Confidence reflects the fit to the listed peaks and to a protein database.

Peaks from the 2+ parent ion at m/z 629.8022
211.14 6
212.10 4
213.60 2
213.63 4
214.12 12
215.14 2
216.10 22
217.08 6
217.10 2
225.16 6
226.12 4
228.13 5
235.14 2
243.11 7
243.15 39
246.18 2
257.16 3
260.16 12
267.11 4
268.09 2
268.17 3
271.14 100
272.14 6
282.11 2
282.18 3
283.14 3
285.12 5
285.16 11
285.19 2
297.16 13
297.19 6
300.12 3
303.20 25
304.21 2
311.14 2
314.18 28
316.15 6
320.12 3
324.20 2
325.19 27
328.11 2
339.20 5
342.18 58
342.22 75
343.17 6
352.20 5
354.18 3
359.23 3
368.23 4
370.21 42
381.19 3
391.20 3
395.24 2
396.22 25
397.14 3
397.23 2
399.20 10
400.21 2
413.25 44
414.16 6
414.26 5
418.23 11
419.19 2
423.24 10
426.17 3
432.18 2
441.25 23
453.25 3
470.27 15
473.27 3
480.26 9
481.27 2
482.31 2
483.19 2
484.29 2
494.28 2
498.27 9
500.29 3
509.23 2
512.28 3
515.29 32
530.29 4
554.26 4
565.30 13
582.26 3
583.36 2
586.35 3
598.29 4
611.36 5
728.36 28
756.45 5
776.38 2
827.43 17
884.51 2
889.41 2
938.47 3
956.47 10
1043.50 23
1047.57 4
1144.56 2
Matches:
- NTSEVYFDGVK	near certain
Modified residues: none | Formula: C56H83N13O20 | Precursor mass error: +1.7 ppm | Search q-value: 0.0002 | Cleavage: one end was not made by the enzyme | Stretches of unproven order: V10-K11
Marked peaks:
ion	m/z
b2	216.10
y2	246.18
b3-H2O	285.12
y3-H2O	285.19
y3	303.20
b4-H2O	414.16
y4	418.23
b4	432.18
y5	565.30
y6	728.36
y7	827.43
y8-H2O	938.47
y8	956.47
y9	1043.50
y10	1144.56

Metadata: The analysed material came from Rattus norvegicus. Protease used: trypsin. The spectra were recorded on Q Exactive HF-X.